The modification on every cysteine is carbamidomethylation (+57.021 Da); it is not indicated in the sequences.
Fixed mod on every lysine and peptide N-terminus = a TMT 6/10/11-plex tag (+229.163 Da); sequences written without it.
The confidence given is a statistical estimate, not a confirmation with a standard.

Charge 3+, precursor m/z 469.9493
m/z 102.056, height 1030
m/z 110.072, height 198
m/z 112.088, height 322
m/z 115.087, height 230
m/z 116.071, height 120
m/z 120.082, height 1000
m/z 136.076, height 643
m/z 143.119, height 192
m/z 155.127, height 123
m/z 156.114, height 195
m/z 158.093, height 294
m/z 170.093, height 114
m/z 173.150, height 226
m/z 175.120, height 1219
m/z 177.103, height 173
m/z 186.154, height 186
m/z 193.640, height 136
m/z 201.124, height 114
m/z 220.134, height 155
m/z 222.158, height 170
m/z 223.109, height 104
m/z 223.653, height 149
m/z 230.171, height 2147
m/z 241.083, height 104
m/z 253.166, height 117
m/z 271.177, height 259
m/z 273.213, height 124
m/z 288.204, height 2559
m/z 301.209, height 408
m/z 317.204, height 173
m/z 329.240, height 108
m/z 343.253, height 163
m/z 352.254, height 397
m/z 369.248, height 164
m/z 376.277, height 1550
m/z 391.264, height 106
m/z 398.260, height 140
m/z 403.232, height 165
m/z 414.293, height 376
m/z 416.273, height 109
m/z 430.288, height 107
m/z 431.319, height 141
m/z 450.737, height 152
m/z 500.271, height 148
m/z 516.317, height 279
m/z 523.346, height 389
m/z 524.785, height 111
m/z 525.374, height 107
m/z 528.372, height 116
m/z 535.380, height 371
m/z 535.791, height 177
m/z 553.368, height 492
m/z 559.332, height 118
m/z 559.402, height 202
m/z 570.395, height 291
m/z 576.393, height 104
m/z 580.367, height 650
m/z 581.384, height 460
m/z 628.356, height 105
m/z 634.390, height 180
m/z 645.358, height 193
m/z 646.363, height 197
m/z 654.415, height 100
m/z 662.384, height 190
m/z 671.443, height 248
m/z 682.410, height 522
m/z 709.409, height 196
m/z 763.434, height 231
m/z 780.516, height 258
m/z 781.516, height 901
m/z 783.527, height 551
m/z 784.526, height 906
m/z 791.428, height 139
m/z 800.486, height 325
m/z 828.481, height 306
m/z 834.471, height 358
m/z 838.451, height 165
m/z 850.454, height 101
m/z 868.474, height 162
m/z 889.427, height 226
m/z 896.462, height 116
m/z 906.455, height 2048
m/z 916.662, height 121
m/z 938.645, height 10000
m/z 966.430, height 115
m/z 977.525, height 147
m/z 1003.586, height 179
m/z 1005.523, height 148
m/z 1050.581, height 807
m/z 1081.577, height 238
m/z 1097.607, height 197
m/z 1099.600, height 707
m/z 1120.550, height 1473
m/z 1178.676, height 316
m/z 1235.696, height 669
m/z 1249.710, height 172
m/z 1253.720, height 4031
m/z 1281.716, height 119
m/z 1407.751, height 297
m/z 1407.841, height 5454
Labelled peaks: y(1) at 376.277, y(2) at 523.346, y(3) at 580.367, y(4) at 709.409, y(5) at 838.451, b(1) at 301.209, b(2) at 414.293, b(3) at 570.395, b(5) at 828.481, y(6)-NH3 at 977.525, b(3)-NH3 at 553.368, b(4)-NH3 at 682.410, b(6)-NH3 at 868.474, a(1) at 273.213, a(5) at 800.486, parent at 1407.841, imm E at 102.056, imm R-NH3 at 112.088, imm F at 120.082, cleaved tag at 230.171
Matches:
1. ALREEGFK | 90%
Modifications: only the fixed ones | Explained intensity: 29% | Bonds covered: 7 of 7 | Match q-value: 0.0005 | Species: Cupriavidus necator | Measured neutral mass: 1406.826 Da

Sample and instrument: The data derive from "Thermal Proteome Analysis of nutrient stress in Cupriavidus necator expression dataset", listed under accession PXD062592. The sample is from Cupriavidus necator H16. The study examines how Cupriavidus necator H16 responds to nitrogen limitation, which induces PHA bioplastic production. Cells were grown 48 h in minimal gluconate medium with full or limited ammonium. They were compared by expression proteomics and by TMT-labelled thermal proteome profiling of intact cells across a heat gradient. Experimental condition: strain: H16; material: cells. Peptides were generated by digestion with trypsin. Mass spectrometer: Q Exactive. Where isotope peaks gave a fragment's charge, it was converted to its singly charged m/z.